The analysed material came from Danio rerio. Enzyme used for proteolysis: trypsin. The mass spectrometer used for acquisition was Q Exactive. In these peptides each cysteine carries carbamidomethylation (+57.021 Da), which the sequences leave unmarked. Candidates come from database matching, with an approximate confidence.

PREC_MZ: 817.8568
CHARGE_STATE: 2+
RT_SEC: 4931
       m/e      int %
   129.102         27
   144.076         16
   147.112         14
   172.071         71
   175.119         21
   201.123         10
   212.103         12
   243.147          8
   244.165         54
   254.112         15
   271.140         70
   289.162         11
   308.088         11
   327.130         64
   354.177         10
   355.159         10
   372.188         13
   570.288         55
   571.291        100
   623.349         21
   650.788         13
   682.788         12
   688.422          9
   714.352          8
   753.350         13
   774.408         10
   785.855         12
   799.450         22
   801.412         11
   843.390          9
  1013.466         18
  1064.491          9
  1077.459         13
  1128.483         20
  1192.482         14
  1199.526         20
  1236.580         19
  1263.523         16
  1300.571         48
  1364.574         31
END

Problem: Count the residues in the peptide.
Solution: Residues: 14.

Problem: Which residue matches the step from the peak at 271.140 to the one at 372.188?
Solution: The distance between the peaks is 101.048, which fits the residue mass of threonine (T), 101.048.

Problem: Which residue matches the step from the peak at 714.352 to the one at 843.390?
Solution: A difference of 129.038 is observed; it matches glutamate (E), residue mass 129.043.

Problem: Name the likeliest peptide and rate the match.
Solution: NGVTADSM[+15.9949]EEM[+15.9949]YKK (99%)

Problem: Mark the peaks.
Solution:
- 129.102: y1-H2O
- 144.076: a2
- 147.112: y1
- 172.071: b2
- 243.147: a3
- 254.112: b3-NH3
- 271.140: b3
- 354.177: b4-H2O
- 355.159: b4-NH3
- 372.188: b4
- 650.788: y11-CH4SO^2
- 682.788: y11^2
- 714.352: y5
- 785.855: parent-CH4SO^2
- 843.390: y6
- 1013.466: y8-CH4SO
- 1077.459: y8
- 1128.483: y9-CH4SO
- 1192.482: y9
- 1199.526: y10-CH4SO
- 1263.523: y10
- 1300.571: y11-CH4SO
- 1364.574: y11

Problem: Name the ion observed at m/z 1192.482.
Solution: The peak at m/z 1192.482 comes from y9, that is, the last 9 residues (DSMEEMYKK), charge 1+.

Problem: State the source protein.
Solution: Large ribosomal subunit protein uL18 (rpl5b, Q6IQB1), residues 229 to 242.

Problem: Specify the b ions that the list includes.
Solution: b2, b3 and b4.